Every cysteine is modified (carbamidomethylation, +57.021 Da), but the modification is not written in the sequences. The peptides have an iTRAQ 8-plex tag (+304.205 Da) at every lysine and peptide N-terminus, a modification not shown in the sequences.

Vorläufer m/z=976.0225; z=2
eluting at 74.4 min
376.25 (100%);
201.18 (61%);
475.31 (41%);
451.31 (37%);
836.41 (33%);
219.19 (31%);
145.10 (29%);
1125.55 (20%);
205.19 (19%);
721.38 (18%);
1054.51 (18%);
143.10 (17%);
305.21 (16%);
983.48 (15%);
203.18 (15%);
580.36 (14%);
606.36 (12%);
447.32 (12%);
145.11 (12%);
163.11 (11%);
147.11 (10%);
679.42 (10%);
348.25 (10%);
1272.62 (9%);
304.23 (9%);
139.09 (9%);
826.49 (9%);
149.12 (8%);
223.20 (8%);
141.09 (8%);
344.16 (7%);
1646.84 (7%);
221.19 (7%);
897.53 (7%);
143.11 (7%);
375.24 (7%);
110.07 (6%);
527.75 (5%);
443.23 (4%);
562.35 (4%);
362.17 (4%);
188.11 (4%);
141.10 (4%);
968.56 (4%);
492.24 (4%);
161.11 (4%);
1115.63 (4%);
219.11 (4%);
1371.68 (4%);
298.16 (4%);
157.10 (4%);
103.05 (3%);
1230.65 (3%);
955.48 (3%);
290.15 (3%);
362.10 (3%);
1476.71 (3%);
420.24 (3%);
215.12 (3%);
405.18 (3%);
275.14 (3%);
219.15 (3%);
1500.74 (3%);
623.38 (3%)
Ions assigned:
m/z 219.11: FA internal
m/z 290.15: FAA internal
m/z 348.25: a1
m/z 362.10: MDD internal
m/z 376.25: b1
m/z 447.32: a2
m/z 451.31: y1
m/z 475.31: b2
m/z 562.35: y2-H2O
m/z 580.36: y2
m/z 606.36: b3
m/z 679.42: y3
m/z 721.38: b4
m/z 826.49: y4
m/z 836.41: b5
m/z 897.53: y5
m/z 955.48: a6
m/z 968.56: y6
m/z 983.48: b6
m/z 1054.51: b7
m/z 1115.63: y7
m/z 1125.55: b8
m/z 1230.65: y8
m/z 1272.62: b9
m/z 1371.68: b10
m/z 1476.71: y10
m/z 1500.74: b11
Candidate: AVMDDFAAFVEK
Estimated confidence: very high, 99%
Mods: only the fixed ones
Formula: C75[13C]14H139N19[15N]2O25S
Monoisotopic mass: 1950.0382 Da
Bond coverage: 11 of 11
Taxon: Homo sapiens
Observed mass: 1950.030 Da

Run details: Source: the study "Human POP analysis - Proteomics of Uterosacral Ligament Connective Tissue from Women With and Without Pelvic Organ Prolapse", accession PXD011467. The sample comes from Homo sapiens. The sample: material: uterosacral ligament connective tissue. Protease used: trypsin. Note that the instrument was Q Exactive.